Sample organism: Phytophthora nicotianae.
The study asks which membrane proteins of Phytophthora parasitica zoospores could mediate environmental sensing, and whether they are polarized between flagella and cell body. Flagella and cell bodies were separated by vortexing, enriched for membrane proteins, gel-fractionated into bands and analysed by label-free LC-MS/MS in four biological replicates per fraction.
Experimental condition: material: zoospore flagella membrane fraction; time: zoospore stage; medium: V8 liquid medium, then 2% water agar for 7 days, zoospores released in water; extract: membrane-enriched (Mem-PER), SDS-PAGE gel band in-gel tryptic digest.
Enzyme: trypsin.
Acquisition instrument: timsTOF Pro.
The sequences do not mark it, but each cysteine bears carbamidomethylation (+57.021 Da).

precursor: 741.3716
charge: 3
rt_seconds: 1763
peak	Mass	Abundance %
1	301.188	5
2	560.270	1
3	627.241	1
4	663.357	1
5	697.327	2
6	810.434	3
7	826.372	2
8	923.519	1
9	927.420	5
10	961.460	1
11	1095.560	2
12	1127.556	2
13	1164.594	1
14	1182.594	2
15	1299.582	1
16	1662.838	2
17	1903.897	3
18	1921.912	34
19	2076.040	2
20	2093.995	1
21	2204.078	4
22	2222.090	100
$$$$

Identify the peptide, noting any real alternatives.
RPVFYFIGDSITEHGSDPGK
Confidence: near certain

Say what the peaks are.
301.188 -> y3 +PGK, 560.270 -> y6 +GSD, 697.327 -> y7 +H, 826.372 -> y8 +E, 927.420 -> y9 +T, 1299.582 -> y13, 663.357 -> b5, 810.434 -> b6 +F, 923.519 -> b7 +I, 1095.560 -> b9 +GD, 1182.594 -> b10 +S, 1662.838 -> b14, 1921.912 -> b17 +GSD, 961.460 -> b17^2, 1164.594 -> b10-18, 1903.897 -> b17-18, 2222.090 -> prec

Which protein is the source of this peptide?
Isoamyl acetate-hydrolyzing esterase 1 (AM587_10002105, A0A0W8DC14), residues 45 to 64; it is shared, with other genes numbering 1.

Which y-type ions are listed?
y3, y6, y7, y8, y9 and y13.